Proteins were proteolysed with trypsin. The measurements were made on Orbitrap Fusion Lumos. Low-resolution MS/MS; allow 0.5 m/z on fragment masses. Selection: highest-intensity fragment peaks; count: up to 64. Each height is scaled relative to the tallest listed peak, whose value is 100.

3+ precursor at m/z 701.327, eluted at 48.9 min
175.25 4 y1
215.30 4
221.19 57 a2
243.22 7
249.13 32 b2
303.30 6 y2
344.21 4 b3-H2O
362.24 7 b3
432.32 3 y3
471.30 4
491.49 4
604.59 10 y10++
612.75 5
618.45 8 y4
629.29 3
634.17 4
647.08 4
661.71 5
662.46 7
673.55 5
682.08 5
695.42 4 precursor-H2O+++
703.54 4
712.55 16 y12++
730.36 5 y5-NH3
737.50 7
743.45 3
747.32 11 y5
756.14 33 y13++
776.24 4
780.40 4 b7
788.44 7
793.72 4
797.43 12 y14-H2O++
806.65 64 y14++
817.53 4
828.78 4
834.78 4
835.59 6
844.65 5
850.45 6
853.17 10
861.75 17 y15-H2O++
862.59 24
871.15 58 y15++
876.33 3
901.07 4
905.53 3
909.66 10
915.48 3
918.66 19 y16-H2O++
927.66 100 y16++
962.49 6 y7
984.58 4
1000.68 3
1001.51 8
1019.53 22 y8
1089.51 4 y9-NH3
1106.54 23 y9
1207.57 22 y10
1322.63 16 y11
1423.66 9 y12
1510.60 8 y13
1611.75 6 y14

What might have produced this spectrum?
TFLETSTDTSGTNEWEKR (confidence 99%)

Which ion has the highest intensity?
The ion y16++ accounts for m/z 927.66: the last 16 residues (LETSTDTSGTNEWEKR), charge 2+.